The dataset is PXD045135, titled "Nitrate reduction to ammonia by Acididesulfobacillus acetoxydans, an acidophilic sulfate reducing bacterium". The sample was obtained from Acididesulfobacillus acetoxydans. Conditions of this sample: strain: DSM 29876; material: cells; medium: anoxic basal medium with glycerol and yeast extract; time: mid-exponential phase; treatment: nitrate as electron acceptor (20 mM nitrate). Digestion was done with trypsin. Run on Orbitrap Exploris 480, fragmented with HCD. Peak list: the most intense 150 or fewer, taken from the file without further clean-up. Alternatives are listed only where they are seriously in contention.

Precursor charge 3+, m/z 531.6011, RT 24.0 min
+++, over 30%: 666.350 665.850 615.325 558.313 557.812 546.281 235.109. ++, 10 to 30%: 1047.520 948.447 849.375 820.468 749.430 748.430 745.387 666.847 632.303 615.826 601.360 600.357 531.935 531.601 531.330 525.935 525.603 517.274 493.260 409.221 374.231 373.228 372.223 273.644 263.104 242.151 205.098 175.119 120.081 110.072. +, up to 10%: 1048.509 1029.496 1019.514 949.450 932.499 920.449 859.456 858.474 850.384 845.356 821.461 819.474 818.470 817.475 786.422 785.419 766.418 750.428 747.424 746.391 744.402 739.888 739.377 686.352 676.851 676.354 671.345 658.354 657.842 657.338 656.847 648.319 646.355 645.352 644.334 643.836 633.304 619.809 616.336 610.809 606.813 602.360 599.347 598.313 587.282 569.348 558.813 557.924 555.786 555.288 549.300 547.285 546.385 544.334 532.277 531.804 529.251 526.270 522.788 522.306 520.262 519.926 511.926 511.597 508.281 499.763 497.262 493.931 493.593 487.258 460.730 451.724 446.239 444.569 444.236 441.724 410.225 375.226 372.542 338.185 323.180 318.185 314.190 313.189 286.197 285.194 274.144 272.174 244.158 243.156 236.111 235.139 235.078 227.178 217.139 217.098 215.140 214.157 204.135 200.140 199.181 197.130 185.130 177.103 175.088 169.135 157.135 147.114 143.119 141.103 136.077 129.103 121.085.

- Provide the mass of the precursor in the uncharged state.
  Multiplying (m/z − 1.00728) by 3 gives a neutral mass of 1591.781 Da.

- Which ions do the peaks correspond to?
  175.12 → y1 +R
338.19 → y2 +Y
409.22 → y3 +A
546.28 → y4 +H
273.64 → y4^2
645.35 → y5 +V
323.18 → y5^2
859.46 → y7 +DV
508.28 → y8^2 +R
557.81 → y9^2 +V
615.33 → y10^2 +D
665.85 → y11^2 +T
444.24 → y11^3
739.38 → y12^2 +F
493.26 → y12^3
263.10 → b2 +DF
849.38 → b7
948.45 → b8 +V
1047.52 → b9 +V
529.25 → y4-NH3
499.76 → y8-NH3^2
549.30 → y9-NH3^2
606.81 → y10-NH3^2
656.85 → y11-H2O^2
657.34 → y11-NH3^2
1029.50 → b9-H2O
235.11 → a2
920.45 → a8
1019.51 → a9
525.60 → parent-H2O^3
531.60 → parent^3
110.07 → H immonium
120.08 → F immonium
136.08 → Y immonium
121.09 → F immonium isotope
236.11 → a2 isotope
274.14 → y4^2 isotope
410.23 → y3 isotope
444.57 → y11^3 isotope
493.59 → y12^3 isotope
493.93 → y12^3 2nd isotope
525.94 → parent-H2O^3 isotope
526.27 → parent-H2O^3 2nd isotope
531.94 → parent^3 isotope
547.29 → y4 isotope
558.31 → y9^2 isotope
558.81 → y9^2 2nd isotope
615.83 → y10^2 isotope
646.36 → y5 isotope
657.84 → y11-NH3^2 isotope
666.35 → y11^2 isotope
666.85 → y11^2 2nd isotope
850.38 → b7 isotope
949.45 → b8 isotope

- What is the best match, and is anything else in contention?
  DFTDVRDVVHAYR
Reliability: 99%
Probable co-eluting peptide: GFLLDASSPR/2 at m/z 531.79, with b2 205.10, y2 272.17, b3 318.19, y4 446.24, y5 517.27, y6 632.30, y7 745.39, y8 858.47